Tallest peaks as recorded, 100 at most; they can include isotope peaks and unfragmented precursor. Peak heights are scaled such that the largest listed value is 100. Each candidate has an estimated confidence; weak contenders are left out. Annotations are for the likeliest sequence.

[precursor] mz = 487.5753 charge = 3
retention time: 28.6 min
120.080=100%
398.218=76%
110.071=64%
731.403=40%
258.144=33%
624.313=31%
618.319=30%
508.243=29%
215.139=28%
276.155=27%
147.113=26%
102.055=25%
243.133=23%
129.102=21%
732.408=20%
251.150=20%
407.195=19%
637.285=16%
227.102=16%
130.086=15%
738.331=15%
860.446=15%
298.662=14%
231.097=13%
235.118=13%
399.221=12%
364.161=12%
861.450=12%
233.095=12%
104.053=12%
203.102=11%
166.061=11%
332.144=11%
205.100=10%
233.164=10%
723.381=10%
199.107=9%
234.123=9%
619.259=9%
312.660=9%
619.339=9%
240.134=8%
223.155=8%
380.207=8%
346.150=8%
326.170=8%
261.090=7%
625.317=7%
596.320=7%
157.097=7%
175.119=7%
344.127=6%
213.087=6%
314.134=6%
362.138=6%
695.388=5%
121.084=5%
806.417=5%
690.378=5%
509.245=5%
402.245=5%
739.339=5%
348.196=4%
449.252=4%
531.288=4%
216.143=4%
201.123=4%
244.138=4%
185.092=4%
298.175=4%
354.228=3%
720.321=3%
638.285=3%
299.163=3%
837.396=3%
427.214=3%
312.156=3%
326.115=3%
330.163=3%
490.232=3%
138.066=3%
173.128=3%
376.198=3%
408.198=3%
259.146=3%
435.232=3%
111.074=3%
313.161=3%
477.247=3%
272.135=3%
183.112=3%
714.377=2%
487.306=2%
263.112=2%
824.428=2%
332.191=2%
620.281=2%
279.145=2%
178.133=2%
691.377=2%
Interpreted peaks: 102.055 = imm(E), 104.053 = imm(M), 110.071 = imm(H), 111.074 = imm(H) iso1, 120.080 = imm(F), 121.084 = imm(F) iso1, 129.102 = y1-H2O, 130.086 = y1-NH3, 147.113 = y1, 173.128 = internal-VT-CO, 183.112 = internal-VT-H2O, 199.107 = internal-PE-CO, 201.123 = internal-VT, 203.102 = internal-TE-CO, 205.100 = internal-TM-CO, 213.087 = internal-TE-H2O, 223.155 = internal-LH-CO, 227.102 = internal-PE, 231.097 = internal-TE, 233.095 = internal-TM, 233.164 = a2, 235.118 = internal-HP, 251.150 = internal-LH, 258.144 = y2-H2O, 259.146 = y2-H2O iso1, 261.090 = internal-ME, 276.155 = y2, 312.156 = internal-EVT-H2O, 312.660 = b5++, 313.161 = b5++ iso1, 314.134 = internal-TET-H2O, 326.170 = internal-PEV, 330.163 = internal-EVT, 332.144 = internal-TET, 344.127 = internal-ETM-H2O, 346.150 = internal-HPE-H2O, 362.138 = internal-ETM, 364.161 = internal-HPE, 380.207 = b3-H2O, 398.218 = b3, 399.221 = b3 iso1, 407.195 = y3, 408.198 = y3 iso1, 477.247 = internal-LHPE, 490.232 = y4-H2O, 508.243 = y4, 509.245 = y4 iso1, 596.320 = a5, 624.313 = b5, 625.317 = b5 iso1, 637.285 = y5, 638.285 = y5 iso1, 695.388 = a6, 720.321 = y6-H2O, 723.381 = b6, 738.331 = y6, 739.339 = y6 iso1, 806.417 = b7-H2O, 824.428 = b7, 837.396 = y7
Best candidate: FLHPEVTETMEK, high
PTMs: none | Formula: C65H101N15O21S | Precursor mass error: +1.6 ppm | Share of listed intensity explained: 72% | Bonds covered: 8 of 11 | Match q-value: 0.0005 | Source protein: Ubiquitin-like protein 4A (UBL4A, P11441) | Residues: 142-153 | Organism: Homo sapiens | Precursor neutral mass: 1459.704 Da

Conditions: In terms of species, the sample is from Homo sapiens. Protease for the digest: trypsin. The peptide ions were fragmented by HCD; the mass spectrometer was LTQ Orbitrap Velos.